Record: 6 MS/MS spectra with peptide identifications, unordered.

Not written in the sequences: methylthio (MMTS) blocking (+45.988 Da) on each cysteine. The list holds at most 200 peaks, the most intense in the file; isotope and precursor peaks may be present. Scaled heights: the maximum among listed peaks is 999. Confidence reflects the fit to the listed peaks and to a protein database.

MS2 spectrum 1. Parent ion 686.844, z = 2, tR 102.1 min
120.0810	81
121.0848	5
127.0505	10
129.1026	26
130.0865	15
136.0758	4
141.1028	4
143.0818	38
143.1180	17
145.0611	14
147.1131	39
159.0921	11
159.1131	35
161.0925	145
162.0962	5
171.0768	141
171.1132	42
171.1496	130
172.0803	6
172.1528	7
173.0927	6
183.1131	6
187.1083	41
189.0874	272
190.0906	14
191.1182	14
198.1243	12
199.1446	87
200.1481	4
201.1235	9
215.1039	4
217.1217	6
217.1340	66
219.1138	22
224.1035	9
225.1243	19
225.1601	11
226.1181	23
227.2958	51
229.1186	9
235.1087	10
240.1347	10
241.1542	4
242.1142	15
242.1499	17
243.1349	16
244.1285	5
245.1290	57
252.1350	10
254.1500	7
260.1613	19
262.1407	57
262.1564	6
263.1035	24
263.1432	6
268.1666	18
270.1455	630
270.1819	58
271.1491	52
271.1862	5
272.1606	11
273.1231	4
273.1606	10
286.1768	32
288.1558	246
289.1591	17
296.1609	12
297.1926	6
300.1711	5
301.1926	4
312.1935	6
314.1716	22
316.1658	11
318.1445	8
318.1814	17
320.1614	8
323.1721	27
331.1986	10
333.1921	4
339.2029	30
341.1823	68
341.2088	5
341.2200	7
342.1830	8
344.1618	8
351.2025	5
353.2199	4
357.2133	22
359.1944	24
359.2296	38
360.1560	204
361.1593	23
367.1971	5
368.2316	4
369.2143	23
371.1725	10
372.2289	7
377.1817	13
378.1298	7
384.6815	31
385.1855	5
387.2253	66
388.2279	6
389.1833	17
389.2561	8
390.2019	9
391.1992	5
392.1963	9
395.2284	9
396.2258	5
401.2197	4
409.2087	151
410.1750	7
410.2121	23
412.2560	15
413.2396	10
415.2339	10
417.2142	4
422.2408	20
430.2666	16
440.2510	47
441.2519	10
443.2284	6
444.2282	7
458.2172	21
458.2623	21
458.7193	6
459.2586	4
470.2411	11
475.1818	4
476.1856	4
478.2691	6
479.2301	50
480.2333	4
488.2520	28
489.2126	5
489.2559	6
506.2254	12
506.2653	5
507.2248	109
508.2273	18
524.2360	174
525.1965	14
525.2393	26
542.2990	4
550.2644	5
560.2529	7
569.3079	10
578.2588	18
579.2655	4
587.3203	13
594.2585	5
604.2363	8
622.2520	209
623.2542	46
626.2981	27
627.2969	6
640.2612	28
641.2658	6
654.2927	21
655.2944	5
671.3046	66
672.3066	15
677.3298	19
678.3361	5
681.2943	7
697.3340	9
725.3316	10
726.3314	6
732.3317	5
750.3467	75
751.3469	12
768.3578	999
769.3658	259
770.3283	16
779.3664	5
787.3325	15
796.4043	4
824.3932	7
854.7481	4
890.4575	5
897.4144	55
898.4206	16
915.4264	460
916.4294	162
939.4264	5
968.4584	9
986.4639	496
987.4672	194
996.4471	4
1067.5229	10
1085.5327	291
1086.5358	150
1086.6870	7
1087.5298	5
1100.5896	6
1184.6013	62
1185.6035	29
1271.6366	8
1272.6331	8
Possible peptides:
1. TSVVAFPFDFDK | 99%
Intensity explained: 86%
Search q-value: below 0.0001
Measured neutral mass: 1371.673 Da
Order taken from the database: none
Identified fragments: 120.0810 imm. F, 121.0848 imm. F 13C, 129.1026 y1-H2O, 130.0865 y1-NH3, 143.1180 VA-CO internal, 147.1131 y1, 159.1131 SV-CO internal, 161.0925 a2, 162.0962 a2 13C, 171.0768 b2-H2O, 171.1132 VA internal, 171.1496 VV-CO internal, 172.0803 b2-H2O 13C, 172.1528 VV-CO internal 13C, 187.1083 SV internal, 189.0874 b2, 190.0906 b2 13C, 191.1182 AF-CO internal, 199.1446 VV internal, 200.1481 VV internal 13C, 217.1340 FP-CO internal, 219.1138 AF internal, 235.1087 FD-CO internal, 244.1285 y2-H2O, 245.1290 FP internal, 260.1613 a3, 262.1407 y2, 263.1035 FD internal, 263.1432 y2 13C, 268.1666 SVV-H2O internal, 270.1455 b3-H2O, 270.1819 VVA internal, 271.1491 b3-H2O 13C, 271.1862 VVA internal 13C, 286.1768 SVV internal, 288.1558 b3, 289.1591 b3 13C, 316.1658 AFP internal, 318.1814 VAF internal, 357.2133 SVVA internal, 359.2296 a4, 360.1560 PFD internal, 361.1593 PFD internal 13C, 369.2143 b4-H2O, 378.1298 DFD internal, 384.6815 y6 2+, 385.1855 y6 2+ 13C, 387.2253 b4, 388.2279 b4 13C, 391.1992 y3-H2O, 392.1963 FPF internal, 409.2087 y3, 410.1750 FDF internal, 410.2121 y3 13C, 415.2339 VAFP internal, 430.2666 a5, 440.2510 b5-H2O, 441.2519 b5-H2O 13C, 458.2172 y7 2+, 458.2623 b5, 458.7193 y7 2+ 13C, 506.2254 y4-H2O, 507.2248 FPFD internal, 508.2273 FPFD internal 13C, 524.2360 y4, 525.1965 FDFD internal, 525.2393 y4 13C, 587.3203 b6-H2O, 622.2520 PFDFD internal, 623.2542 PFDFD internal 13C, 671.3046 y5, 672.3066 y5 13C, 750.3467 y6-H2O, 751.3469 y6-H2O 13C, 768.3578 y6, 769.3658 y6 13C, 897.4144 y7-H2O, 898.4206 y7-H2O 13C, 915.4264 y7, 916.4294 y7 13C, 968.4584 y8-H2O, 986.4639 y8, 987.4672 y8 13C, 1067.5229 y9-H2O, 1085.5327 y9, 1086.5358 y9 13C, 1087.5298 y9 13C2, 1184.6013 y10, 1185.6035 y10 13C, 1271.6366 y11, 1272.6331 y11 13C

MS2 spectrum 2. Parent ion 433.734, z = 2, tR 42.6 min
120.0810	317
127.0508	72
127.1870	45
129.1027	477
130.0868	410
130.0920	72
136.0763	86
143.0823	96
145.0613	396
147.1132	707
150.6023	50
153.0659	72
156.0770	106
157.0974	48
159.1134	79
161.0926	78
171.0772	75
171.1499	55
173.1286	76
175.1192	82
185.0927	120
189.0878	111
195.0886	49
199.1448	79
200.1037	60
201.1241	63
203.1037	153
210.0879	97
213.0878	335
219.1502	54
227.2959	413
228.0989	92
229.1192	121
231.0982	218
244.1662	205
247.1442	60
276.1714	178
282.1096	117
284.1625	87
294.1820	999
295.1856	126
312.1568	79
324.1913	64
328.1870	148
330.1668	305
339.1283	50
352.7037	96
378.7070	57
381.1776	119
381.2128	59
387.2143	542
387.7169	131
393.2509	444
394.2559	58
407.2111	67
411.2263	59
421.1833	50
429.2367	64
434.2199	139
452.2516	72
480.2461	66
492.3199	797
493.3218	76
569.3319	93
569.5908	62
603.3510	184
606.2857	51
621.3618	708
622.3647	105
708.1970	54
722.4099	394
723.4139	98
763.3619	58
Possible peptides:
1. GSTEVVFK | 99%
Intensity explained: 70%
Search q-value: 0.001
Measured neutral mass: 865.453 Da
Order taken from the database: G1-S2
Identified fragments: 120.0810 imm. F, 127.0508 b2-H2O, 129.1027 y1-H2O, 130.0868 y1-NH3, 145.0613 b2, 147.1132 y1, 161.0926 ST-CO internal, 171.0772 ST-H2O internal, 171.1499 VV-CO internal, 189.0878 ST internal, 199.1448 VV internal, 201.1241 EV-CO internal, 203.1037 TE-CO internal, 213.0878 TE-H2O internal, 219.1502 VF-CO internal, 228.0989 b3-H2O, 229.1192 EV internal, 231.0982 TE internal, 247.1442 VF internal, 276.1714 y2-H2O, 294.1820 y2, 295.1856 y2 13C, 312.1568 TEV-H2O internal, 328.1870 EVV internal, 330.1668 TEV internal, 352.7037 y6-H2O 2+, 393.2509 y3, 394.2559 y3 13C, 429.2367 TEVV internal, 492.3199 y4, 493.3218 y4 13C, 603.3510 y5-H2O, 621.3618 y5, 622.3647 y5 13C, 722.4099 y6, 723.4139 y6 13C

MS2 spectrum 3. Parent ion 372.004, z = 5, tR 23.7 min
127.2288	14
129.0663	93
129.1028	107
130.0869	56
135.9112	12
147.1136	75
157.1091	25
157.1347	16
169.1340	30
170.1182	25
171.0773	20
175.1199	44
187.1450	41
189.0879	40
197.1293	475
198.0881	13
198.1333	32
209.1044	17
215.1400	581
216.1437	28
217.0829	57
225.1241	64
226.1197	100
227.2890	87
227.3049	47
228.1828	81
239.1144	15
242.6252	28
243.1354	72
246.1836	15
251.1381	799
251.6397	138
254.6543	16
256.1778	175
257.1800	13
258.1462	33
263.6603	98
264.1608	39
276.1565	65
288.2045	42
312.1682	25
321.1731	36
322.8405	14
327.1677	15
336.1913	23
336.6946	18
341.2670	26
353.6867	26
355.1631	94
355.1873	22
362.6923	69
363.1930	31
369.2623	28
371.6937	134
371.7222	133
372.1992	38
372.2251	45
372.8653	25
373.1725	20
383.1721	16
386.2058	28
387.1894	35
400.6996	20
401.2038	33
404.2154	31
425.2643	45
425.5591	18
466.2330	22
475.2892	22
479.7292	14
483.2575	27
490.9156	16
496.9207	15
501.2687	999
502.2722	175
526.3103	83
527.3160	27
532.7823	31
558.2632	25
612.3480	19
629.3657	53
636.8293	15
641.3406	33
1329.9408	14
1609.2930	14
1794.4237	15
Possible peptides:
1. RVLTNAHSVEHHTQVK | 90%
Intensity explained: 10%
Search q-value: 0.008
Measured neutral mass: 1854.984 Da
Order taken from the database: R1-V2, T4-N5, A6-H7, S8-H11, T13-Q14
Identified fragments: 129.1028 y1-H2O, 130.0869 y1-NH3, 147.1136 y1, 228.1828 a2, 246.1836 y2, 256.1778 b2, 257.1800 b2 13C, 341.2670 a3, 369.2623 b3, 475.2892 y4, 532.7823 y9 2+, 612.3480 y5, 636.8293 y11 2+

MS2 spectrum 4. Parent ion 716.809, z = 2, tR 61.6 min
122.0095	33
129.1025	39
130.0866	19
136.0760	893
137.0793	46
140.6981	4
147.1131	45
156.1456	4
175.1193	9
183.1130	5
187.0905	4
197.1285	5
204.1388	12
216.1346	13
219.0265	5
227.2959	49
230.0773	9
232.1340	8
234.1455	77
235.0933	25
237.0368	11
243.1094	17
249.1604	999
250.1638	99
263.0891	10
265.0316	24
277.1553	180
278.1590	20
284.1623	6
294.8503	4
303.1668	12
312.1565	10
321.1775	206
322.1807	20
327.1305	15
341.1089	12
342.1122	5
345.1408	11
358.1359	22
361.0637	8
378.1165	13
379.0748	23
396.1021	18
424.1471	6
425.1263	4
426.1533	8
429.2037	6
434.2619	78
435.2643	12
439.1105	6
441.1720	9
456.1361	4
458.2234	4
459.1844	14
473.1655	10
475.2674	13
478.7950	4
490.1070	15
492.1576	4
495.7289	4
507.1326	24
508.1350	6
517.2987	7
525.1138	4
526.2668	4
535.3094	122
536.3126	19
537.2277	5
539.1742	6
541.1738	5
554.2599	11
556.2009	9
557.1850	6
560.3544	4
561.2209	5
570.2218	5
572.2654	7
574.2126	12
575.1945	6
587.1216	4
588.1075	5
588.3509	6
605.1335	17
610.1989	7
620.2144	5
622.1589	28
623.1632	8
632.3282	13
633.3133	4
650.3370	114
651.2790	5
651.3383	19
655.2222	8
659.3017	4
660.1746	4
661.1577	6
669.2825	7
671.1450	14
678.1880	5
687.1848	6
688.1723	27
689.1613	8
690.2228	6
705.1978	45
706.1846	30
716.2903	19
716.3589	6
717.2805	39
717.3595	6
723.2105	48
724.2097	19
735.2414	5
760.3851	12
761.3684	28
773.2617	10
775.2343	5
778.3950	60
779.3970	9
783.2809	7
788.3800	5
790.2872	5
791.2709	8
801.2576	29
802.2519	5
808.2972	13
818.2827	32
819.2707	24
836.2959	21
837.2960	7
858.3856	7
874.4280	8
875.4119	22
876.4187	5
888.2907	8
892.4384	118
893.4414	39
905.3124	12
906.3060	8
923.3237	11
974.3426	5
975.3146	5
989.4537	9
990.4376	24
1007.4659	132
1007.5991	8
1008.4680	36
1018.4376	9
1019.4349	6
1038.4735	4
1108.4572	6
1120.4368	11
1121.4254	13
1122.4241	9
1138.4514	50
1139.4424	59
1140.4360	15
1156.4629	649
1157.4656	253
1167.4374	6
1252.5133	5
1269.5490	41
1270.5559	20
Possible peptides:
1. YICDNQDTISSK | 99%
Intensity explained: 83%
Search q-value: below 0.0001
Measured neutral mass: 1431.603 Da
Order taken from the database: none
Identified fragments: 129.1025 y1-H2O, 130.0866 y1-NH3, 136.0760 imm. Y, 137.0793 imm. Y 13C, 147.1131 y1, 216.1346 y2-H2O, 230.0773 DN internal, 234.1455 y2, 235.0933 IC-CO internal, 237.0368 CD-CO internal, 243.1094 NQ internal, 249.1604 a2, 250.1638 a2 13C, 263.0891 IC internal, 265.0316 CD internal, 277.1553 b2, 278.1590 b2 13C, 303.1668 y3-H2O, 321.1775 y3, 322.1807 y3 13C, 327.1305 QDT-H2O internal, 345.1408 QDT internal, 358.1359 DNQ internal, 378.1165 ICD internal, 379.0748 CDN internal, 426.1533 b3, 434.2619 y4, 435.2643 y4 13C, 458.2234 QDTI internal, 459.1844 NQDT internal, 473.1655 DNQD internal, 492.1576 ICDN internal, 507.1326 CDNQ internal, 508.1350 CDNQ internal 13C, 517.2987 y5-H2O, 535.3094 y5, 536.3126 y5 13C, 541.1738 b4, 570.2218 y10-NH3 2+, 632.3282 y6-H2O, 633.3133 y6-NH3, 650.3370 y6, 651.3383 y6 13C, 655.2222 b5, 760.3851 y7-H2O, 761.3684 y7-NH3, 778.3950 y7, 779.3970 y7 13C, 783.2809 b6, 874.4280 y8-H2O, 875.4119 y8-NH3, 876.4187 y8-NH3 13C, 892.4384 y8, 893.4414 y8 13C, 989.4537 y9-H2O, 990.4376 y9-NH3, 1007.4659 y9, 1008.4680 y9 13C, 1138.4514 y10-H2O, 1139.4424 y10-NH3, 1140.4360 y10-NH3 13C, 1156.4629 y10, 1157.4656 y10 13C, 1252.5133 y11-NH3, 1269.5490 y11, 1270.5559 y11 13C

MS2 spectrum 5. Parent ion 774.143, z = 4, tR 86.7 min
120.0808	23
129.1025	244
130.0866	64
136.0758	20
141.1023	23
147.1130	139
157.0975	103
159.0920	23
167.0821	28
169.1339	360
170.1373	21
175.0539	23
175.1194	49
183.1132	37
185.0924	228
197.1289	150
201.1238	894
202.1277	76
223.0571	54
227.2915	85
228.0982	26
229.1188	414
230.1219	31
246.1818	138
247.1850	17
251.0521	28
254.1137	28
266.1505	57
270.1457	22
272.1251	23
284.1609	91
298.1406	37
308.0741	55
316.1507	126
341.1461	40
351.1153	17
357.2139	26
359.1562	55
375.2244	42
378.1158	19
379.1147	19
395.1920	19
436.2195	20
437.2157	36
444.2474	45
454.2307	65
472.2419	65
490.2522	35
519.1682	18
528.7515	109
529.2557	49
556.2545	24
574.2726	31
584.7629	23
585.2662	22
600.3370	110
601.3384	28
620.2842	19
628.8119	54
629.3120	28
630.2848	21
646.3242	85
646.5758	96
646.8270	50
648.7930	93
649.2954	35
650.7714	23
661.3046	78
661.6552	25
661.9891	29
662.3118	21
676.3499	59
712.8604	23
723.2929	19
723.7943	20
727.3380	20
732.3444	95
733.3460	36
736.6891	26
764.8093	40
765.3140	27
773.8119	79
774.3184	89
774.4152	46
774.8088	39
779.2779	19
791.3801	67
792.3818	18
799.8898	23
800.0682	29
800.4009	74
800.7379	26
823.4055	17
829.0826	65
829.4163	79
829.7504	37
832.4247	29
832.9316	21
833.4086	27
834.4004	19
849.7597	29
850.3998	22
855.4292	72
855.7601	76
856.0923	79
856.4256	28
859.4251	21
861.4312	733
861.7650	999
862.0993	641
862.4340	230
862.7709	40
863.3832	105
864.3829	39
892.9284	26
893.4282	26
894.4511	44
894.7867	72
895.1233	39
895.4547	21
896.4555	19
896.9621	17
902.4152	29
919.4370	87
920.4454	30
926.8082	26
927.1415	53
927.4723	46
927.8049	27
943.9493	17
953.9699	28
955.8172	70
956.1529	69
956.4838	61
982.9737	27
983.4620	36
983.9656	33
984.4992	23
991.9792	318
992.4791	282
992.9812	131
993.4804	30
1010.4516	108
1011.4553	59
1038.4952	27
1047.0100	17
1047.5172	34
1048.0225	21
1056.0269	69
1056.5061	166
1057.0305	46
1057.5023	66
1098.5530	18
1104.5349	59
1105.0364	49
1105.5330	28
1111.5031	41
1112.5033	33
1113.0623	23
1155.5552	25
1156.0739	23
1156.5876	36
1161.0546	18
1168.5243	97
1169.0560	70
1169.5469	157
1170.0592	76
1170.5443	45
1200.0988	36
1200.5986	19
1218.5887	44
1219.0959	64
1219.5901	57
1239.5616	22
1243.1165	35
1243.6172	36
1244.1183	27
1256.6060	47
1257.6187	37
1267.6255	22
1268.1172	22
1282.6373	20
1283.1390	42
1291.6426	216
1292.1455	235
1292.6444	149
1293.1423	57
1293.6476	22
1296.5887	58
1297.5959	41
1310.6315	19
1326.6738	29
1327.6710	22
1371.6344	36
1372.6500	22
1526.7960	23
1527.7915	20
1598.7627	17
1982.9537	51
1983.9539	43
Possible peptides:
1. DLSPVPSSSLKPTWNLDSLHQDSVDEVK | 99%
Intensity explained: 71%
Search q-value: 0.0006
Measured neutral mass: 3092.543 Da
Order taken from the database: D1-L2, S9-L10, P12-T13, N15-L16, S18-L19, S23-V24
Identified fragments: 129.1025 y1-H2O, 130.0866 y1-NH3, 147.1130 y1, 157.0975 SP-CO internal, 159.0920 imm. W, 167.0821 SP-H2O internal, 169.1339 PV-CO internal, 170.1373 PV-CO internal 13C, 185.0924 SP internal, 197.1289 PV internal, 201.1238 a2, 202.1277 a2 13C, 229.1188 b2, 230.1219 b2 13C, 246.1818 y2, 247.1850 y2 13C, 254.1137 PSS-H2O internal, 266.1505 SPV-H2O internal, 272.1251 PSS internal, 284.1609 SPV internal, 298.1406 b3-H2O, 316.1507 b3, 357.2139 y3-H2O, 359.1562 PSSS internal, 375.2244 y3, 395.1920 b4-H2O, 472.2419 y4-H2O, 490.2522 y4, 528.7515 y9 2+, 529.2557 y9 2+ 13C, 600.3370 PSSSLK internal, 601.3384 PSSSLK internal 13C, 628.8119 y11 2+, 629.3120 y11 2+ 13C, 661.6552 y17 3+, 661.9891 y17 3+ 13C, 676.3499 y6, 727.3380 PTWNLD internal, 791.3801 y7, 792.3818 y7 13C, 799.8898 y14 2+, 800.0682 y21 3+, 800.4009 y21 3+ 13C, 800.7379 y21 3+ 13C2, 829.0826 y22 3+, 829.4163 y22 3+ 13C, 829.7504 y22 3+ 13C2, 861.4312 y23 3+, 861.7650 y23 3+ 13C, 862.0993 y23 3+ 13C2, 862.4340 y23 3+ 13C3, 892.9284 y15 2+, 893.4282 y15 2+ 13C, 894.4511 y24 3+, 894.7867 y24 3+ 13C, 895.1233 y24 3+ 13C2, 895.4547 y24 3+ 13C3, 902.4152 y8-NH3, 919.4370 y8, 920.4454 y8 13C, 926.8082 y25 3+, 927.1415 y25 3+ 13C, 927.4723 y25 3+ 13C2, 927.8049 y25 3+ 13C3, 955.8172 y26 3+, 956.1529 y26 3+ 13C, 956.4838 y26 3+ 13C2, 982.9737 y17-H2O 2+, 983.4620 y17-NH3 2+, 983.9656 y17-NH3 2+ 13C, 991.9792 y17 2+, 992.4791 y17 2+ 13C, 992.9812 y17 2+ 13C2, 993.4804 y17 2+ 13C3, 1038.4952 y9-H2O, 1047.5172 y18-NH3 2+, 1048.0225 y18-NH3 2+ 13C, 1056.0269 y18 2+, 1056.5061 y9, 1057.5023 y9 13C, 1156.0739 y20 2+, 1243.1165 y22 2+, 1243.6172 y22 2+ 13C, 1244.1183 y22 2+ 13C2, 1256.6060 y11, 1257.6187 y11 13C, 1282.6373 y23-H2O 2+, 1283.1390 y23-NH3 2+, 1291.6426 y23 2+, 1292.1455 y23 2+ 13C, 1292.6444 y23 2+ 13C2, 1293.1423 y23 2+ 13C3, 1371.6344 y12, 1598.7627 y14, 1982.9537 y17, 1983.9539 y17 13C

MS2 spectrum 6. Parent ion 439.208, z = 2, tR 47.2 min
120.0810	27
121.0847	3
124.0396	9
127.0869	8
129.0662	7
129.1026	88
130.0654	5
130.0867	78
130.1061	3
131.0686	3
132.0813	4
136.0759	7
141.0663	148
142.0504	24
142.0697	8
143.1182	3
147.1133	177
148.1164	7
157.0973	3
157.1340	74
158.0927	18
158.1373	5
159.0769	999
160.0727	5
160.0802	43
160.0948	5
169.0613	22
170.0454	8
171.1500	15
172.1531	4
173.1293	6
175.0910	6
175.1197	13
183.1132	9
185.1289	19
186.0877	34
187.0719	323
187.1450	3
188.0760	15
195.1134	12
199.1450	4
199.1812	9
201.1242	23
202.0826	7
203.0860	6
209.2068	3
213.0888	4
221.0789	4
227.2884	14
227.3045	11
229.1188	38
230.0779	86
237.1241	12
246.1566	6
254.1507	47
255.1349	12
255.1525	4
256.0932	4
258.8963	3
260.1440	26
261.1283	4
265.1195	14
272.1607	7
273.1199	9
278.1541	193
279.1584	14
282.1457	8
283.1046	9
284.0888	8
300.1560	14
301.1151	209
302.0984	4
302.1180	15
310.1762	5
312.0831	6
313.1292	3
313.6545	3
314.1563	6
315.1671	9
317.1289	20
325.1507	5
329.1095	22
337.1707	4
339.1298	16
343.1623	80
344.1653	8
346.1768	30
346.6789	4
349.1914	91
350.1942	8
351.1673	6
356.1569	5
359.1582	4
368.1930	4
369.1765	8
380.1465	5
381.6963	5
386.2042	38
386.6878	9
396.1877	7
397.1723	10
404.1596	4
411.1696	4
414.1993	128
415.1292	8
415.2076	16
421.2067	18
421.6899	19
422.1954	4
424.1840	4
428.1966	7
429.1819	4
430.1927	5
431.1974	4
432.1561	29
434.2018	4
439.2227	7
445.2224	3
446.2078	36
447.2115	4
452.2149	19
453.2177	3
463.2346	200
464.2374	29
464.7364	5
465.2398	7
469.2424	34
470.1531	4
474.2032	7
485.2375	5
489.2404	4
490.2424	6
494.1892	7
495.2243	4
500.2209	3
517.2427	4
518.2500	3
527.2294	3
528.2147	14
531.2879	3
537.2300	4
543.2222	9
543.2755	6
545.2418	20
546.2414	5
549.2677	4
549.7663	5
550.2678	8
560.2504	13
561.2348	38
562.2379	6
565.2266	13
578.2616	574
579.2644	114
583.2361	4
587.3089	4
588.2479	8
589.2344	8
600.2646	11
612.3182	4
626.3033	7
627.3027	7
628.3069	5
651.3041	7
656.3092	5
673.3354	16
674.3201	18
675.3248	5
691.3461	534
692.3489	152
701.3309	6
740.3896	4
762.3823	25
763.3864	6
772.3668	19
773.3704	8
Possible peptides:
1. DALDNAMK | 99%
Intensity explained: 82%
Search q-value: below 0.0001
Measured neutral mass: 876.401 Da
Order taken from the database: none
Identified fragments: 129.1026 y1-H2O, 130.0867 y1-NH3, 130.1061 y1-H2O 13C, 147.1133 y1, 148.1164 y1 13C, 157.1340 AL-CO internal, 158.0927 NA-CO internal, 158.1373 AL-CO internal 13C, 159.0769 a2, 160.0802 a2 13C, 169.0613 b2-H2O, 175.0910 AM-CO internal, 185.1289 AL internal, 186.0877 NA internal, 187.0719 b2, 188.0760 b2 13C, 201.1242 LD-CO internal, 202.0826 DN-CO internal, 203.0860 AM internal, 229.1188 LD internal, 230.0779 DN internal, 260.1440 y2-H2O, 261.1283 y2-NH3, 272.1607 a3, 278.1541 y2, 279.1584 y2 13C, 282.1457 b3-H2O, 300.1560 b3, 301.1151 DNA internal, 302.1180 DNA internal 13C, 317.1289 NAM internal, 337.1707 y6-H2O 2+, 343.1623 LDN internal, 344.1653 LDN internal 13C, 346.1768 y6 2+, 346.6789 y6 2+ 13C, 349.1914 y3, 350.1942 y3 13C, 381.6963 y7 2+, 397.1723 b4-H2O, 414.1993 ALDN internal, 432.1561 DNAM internal, 445.2224 y4-H2O, 446.2078 y4-NH3, 447.2115 y4-NH3 13C, 463.2346 y4, 464.2374 y4 13C, 465.2398 y4 13C2, 560.2504 y5-H2O, 561.2348 y5-NH3, 562.2379 y5-NH3 13C, 578.2616 y5, 579.2644 y5 13C, 583.2361 b6-NH3, 600.2646 b6, 673.3354 y6-H2O, 674.3201 y6-NH3, 675.3248 y6-NH3 13C, 691.3461 y6, 692.3489 y6 13C, 762.3823 y7, 763.3864 y7 13C

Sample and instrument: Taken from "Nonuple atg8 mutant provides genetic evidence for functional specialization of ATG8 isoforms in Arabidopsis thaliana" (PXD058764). Sample from Arabidopsis thaliana. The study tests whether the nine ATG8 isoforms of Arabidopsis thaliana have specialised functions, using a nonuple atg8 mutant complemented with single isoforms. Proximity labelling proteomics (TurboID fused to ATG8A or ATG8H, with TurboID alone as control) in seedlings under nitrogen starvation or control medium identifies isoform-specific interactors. Seedlings in ½ MS or nitrogen-free ½ MS overnight, 50 µM biotin 1 h; streptavidin pull-down, on-bead trypsin digestion; nanoLC C18 120 min gradient, Orbitrap Exploris 480 DDA with FAIMS (CV −45/−60/−75 V). Experimental condition: strain: Col-0; material: seedlings, 7-day-old; extract: streptavidin pull-down of biotinylated proteins, on-bead trypsin digest. Protease: trypsin. Instrument = Orbitrap Exploris 480; fragmentation = HCD.